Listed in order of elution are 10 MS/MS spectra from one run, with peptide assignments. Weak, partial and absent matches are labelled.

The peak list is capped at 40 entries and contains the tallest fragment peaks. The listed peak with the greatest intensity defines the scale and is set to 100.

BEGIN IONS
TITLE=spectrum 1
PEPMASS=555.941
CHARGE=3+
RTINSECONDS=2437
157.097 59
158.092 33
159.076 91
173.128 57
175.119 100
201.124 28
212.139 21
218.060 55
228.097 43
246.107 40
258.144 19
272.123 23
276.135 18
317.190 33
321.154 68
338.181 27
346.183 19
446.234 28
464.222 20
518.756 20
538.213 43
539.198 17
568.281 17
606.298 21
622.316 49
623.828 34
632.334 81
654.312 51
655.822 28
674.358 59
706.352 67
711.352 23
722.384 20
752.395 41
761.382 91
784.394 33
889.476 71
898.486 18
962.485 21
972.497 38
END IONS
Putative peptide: TGSLGDVM[Oxidation]KESVEAAR
P(correct): 99%
Other contenders: nothing close
Elemental formula: C67H116N20O27S
Share of listed intensity explained: 55%
Protein match: Lon protease (lon, Q1LM64)
Identified fragments: y1 = 175.119; y7 = 761.382; b2 = 159.076; y6 = 632.334; y8 = 889.476; SL-CO internal = 173.128; y12^2 = 654.312; y12-CH4SO^2 = 622.316; b3-H2O = 228.097; b3 = 246.107; y1-NH3 = 158.092; y3 = 317.190; y4 = 446.234; SL internal = 201.124; GDV internal = 272.123; y9^2 = 518.756; KE internal = 258.144; M[Oxidation]K internal = 276.135; y10^2 = 568.281

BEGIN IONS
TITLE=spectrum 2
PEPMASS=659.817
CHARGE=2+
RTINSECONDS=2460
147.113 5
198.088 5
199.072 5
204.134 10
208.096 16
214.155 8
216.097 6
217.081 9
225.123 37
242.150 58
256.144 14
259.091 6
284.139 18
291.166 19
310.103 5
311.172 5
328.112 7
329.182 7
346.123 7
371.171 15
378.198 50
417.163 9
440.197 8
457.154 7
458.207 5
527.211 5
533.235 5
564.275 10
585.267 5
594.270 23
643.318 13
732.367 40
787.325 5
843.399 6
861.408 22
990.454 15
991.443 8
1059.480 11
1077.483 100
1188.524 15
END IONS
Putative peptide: IQSEEAPWSSGK
P(correct): 99%
Other contenders: nothing close
Elemental formula: C57H87N15O21
Share of listed intensity explained: 90%
Protein match: Glutamine synthetase (glnA, Q1LLN5)
Identified fragments: y10 = 1077.483; b2 = 242.150; y4 = 378.198; y7 = 732.367; b2-NH3 = 225.123; y11-H2O^2 = 594.270; y8 = 861.408; y3 = 291.166; PW internal = 284.139; y9 = 990.454; y11-NH3 = 1188.524; PWS internal = 371.171; PW-CO internal = 256.144; y6-H2O = 643.318; y10-H2O = 1059.480; y2 = 204.134; y5 = 564.275; SE internal = 217.081; SEEA internal = 417.163; a2 = 214.155; SEE internal = 346.123; b3 = 329.182; SEE-H2O internal = 328.112; y8-H2O = 843.399; QS internal = 216.097; EE internal = 259.091; y1 = 147.113; b3-H2O = 311.172; QS-H2O internal = 198.088; SE-H2O internal = 199.072; PWSS internal = 458.207

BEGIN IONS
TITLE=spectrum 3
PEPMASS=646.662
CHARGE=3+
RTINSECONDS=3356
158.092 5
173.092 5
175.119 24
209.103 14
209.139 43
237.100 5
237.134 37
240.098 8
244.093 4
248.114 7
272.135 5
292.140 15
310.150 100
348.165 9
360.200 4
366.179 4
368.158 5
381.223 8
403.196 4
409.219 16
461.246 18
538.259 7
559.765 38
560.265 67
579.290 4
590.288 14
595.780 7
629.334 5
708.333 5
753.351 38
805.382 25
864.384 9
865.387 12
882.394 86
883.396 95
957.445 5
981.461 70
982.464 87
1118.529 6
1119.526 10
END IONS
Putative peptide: VTHFVSAM[Oxidation]GTTGTITGVSR
P(correct): 60%
Other contenders: MSSDTRPALILGSSSPYR (5%); anything else (35%)
The evidence is split between these peptides.
Identified fragments, taking the likeliest candidate: y1 = 175.119; y12-NH3^2 = 590.288; y1-NH3 = 158.092

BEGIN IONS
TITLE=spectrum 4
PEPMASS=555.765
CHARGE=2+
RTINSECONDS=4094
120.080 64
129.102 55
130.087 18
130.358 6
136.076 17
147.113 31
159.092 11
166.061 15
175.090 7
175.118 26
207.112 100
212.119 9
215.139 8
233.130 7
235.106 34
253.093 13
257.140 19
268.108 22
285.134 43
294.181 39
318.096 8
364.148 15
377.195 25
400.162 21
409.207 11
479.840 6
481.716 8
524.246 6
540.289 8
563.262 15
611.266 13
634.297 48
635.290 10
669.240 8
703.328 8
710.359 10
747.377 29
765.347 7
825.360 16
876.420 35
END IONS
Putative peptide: SFEIAADAMR
P(correct): 99%
Other contenders: nothing close
Elemental formula: C47H75N13O16S
Share of listed intensity explained: 46%
Protein match: Luciferase-like monooxygenase (Rmet_5936, Q1LAN1)
Identified fragments: a2 = 207.112; F immonium = 120.080; y6 = 634.297; y8 = 876.420; b2 = 235.106; y7 = 747.377; y1 = 175.118; y3 = 377.195; b3 = 364.148; y5 = 563.262

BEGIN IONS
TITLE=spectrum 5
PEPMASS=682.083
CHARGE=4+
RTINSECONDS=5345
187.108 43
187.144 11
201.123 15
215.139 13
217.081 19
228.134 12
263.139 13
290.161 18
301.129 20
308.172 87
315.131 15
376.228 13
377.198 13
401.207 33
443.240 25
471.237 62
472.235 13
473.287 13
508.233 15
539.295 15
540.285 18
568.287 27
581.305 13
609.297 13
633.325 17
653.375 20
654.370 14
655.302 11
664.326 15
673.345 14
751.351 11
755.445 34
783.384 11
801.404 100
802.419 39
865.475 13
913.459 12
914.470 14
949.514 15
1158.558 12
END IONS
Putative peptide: SVGQEAVQIHGGM[Oxidation]GVTDELPAAHMFK
P(correct): 60%
Other contenders: anything else (40%)
Identified fragments: y7 = 801.404; IHG internal = 308.172; b2 = 187.108; y7^2 = 401.207; y5 = 633.325; PAAHM internal = 508.233; GQE internal = 315.131; y10 = 1158.558; PAAHMF internal = 655.302

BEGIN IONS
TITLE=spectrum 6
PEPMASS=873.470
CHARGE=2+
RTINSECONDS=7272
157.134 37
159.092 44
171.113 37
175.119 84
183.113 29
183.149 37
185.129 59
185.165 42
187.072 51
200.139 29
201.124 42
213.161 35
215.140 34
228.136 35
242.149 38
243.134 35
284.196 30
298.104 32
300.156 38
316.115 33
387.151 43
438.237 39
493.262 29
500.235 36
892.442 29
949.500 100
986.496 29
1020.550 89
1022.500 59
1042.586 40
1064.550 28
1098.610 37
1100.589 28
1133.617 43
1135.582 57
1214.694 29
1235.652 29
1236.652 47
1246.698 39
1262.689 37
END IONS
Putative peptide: EADAILIAPASTDFLAK
P(correct): 90%
Other contenders: nothing close
Elemental formula: C79H128N18O26
Share of listed intensity explained: 26%
Protein match: Coenzyme A biosynthesis bifunctional protein CoaBC (dfp, Q1LJB6)
Identified fragments: y9 = 949.500; b4 = 387.151; y11 = 1133.617; y2-NH3 = 201.124; y12 = 1246.698; DAI internal = 300.156; b5 = 500.235; b3 = 316.115; b3-H2O = 298.104; y2-H2O = 200.139

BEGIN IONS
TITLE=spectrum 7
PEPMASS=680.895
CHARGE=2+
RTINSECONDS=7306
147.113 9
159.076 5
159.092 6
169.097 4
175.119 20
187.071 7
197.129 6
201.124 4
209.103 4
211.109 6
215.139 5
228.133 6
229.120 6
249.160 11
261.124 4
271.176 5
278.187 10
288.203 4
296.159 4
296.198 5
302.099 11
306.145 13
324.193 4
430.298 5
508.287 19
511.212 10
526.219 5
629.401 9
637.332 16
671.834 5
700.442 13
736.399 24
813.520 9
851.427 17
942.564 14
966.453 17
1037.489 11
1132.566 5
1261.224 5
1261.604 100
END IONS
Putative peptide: AAYIELAAQLGLK
P(correct): 99%
Other contenders: nothing close
Elemental formula: C63H105N15O18
Share of listed intensity explained: 16%
Protein match: sulfate adenylyltransferase (cysN, Q1LJJ1)
Identified fragments: y9 = 942.564; y7 = 700.442; b3 = 306.145; y6 = 629.401; y8 = 813.520; y1 = 147.113; y4 = 430.298

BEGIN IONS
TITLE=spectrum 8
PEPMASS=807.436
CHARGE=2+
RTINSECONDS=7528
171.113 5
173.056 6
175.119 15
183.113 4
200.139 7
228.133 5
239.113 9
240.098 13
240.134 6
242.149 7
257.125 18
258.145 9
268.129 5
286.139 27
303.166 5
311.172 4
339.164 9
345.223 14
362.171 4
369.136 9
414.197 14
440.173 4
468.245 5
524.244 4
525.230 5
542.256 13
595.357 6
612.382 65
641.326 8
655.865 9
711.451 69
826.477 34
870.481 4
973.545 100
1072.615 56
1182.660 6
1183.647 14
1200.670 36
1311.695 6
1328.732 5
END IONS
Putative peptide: DGLQQVFDVPAVGLR
P(correct): 99%
Other contenders: nothing close
Elemental formula: C72H116N20O22
Share of listed intensity explained: 89%
Protein match: DUF484 family protein (Rmet_0056, Q1LSD4)
Identified fragments: y9 = 973.545; y7 = 711.451; y6 = 612.382; y10 = 1072.615; y11 = 1200.670; y8 = 826.477; b3 = 286.139; QQ internal = 257.125; y1 = 175.119; y11-NH3 = 1183.647; y3 = 345.223; b4 = 414.197; b5 = 542.256; a3 = 258.145; y12-H2O^2 = 655.865; b6 = 641.326; LQ internal = 242.149; QV-CO internal = 200.139; b2 = 173.056; y6-NH3 = 595.357; y11-H2O = 1182.660; y12-NH3 = 1311.695; y12 = 1328.732; GL internal = 171.113; b3-H2O = 268.129; QV internal = 228.133; b5-NH3 = 525.230; b5-H2O = 524.244; VFD internal = 362.171

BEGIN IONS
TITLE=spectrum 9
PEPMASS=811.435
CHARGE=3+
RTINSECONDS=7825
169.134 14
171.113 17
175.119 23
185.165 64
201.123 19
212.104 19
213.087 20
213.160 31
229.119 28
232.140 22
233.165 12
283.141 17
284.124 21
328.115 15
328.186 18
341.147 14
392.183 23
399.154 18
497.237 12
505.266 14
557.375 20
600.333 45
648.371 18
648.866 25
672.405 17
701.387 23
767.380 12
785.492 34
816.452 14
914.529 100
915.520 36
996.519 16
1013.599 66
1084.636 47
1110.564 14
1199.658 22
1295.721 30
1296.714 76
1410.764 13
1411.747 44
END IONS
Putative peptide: VEYLVLSGDALAASQTITPDQLK
P(correct): 90%
Other contenders: nothing close
Elemental formula: C108H178N26O37
Share of listed intensity explained: 17%
Protein match: Periplasmic chaperone PpiD (ppiD, Q1LM65)
Identified fragments: y5 = 600.333; y8 = 915.520; b2 = 229.119; y6 = 701.387; b3 = 392.183; a2 = 201.123; b4 = 505.266
Probably co-isolated: IVDPNAVELDLLVGR (2+), giving y1 = 175.119; b2 = 213.160; y2 = 232.140; b3 = 328.186; y5 = 557.375; y6 = 672.405; y7 = 785.492; y8 = 914.529; y9 = 1013.599; y10 = 1084.636; y13 = 1410.764

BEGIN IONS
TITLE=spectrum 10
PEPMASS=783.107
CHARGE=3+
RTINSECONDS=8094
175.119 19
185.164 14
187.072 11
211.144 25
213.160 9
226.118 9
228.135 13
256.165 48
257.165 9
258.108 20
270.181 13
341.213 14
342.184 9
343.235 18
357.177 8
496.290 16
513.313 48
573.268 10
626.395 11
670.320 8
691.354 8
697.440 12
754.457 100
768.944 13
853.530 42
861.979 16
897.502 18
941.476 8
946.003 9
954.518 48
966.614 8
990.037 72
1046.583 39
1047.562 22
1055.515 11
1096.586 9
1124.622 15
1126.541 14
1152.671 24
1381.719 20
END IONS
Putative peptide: VGVLANAADRIDGELVGALPQLR
P(correct): 99%
Other contenders: nothing close
Elemental formula: C102H175N31O32
Share of listed intensity explained: 84%
Protein match: 2-keto-D-gluconate reductase (Glyoxalate reductase) (2-ketoaldonate reductase) (tiaE, Q1LKK3)
Identified fragments: y7 = 754.457; y19^2 = 990.037; y4 = 513.313; b3 = 256.165; y18^2 = 954.518; y8 = 853.530; y20^2 = 1046.583; LP internal = 211.144; y11 = 1152.671; AAD internal = 258.108; b14 = 1381.719; y1 = 175.119; y17^2 = 897.502; y16^2 = 861.979; y4-NH3 = 496.290; y22^2 = 1124.622; VL-CO internal = 185.164; VGA internal = 228.135; GVL internal = 270.181; y14^2 = 768.944; y6 = 697.440; y5 = 626.395; AD internal = 187.072; PQ internal = 226.118; y18-NH3^2 = 946.003; VL internal = 213.160; y4^2 = 257.165; y9 = 966.614; b14^2 = 691.354

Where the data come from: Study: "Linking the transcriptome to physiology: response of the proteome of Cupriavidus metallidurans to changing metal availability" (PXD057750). Biological source: Cupriavidus metallidurans CH34. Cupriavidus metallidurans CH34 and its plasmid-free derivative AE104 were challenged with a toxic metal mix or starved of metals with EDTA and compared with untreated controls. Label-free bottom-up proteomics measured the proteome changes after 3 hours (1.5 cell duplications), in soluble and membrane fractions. Experimental condition: medium: Tris-buffered mineral salt medium with sodium gluconate. The protease used was trypsin. The mass spectrometer used was Orbitrap Exploris 480, with HCD as the fragmentation method.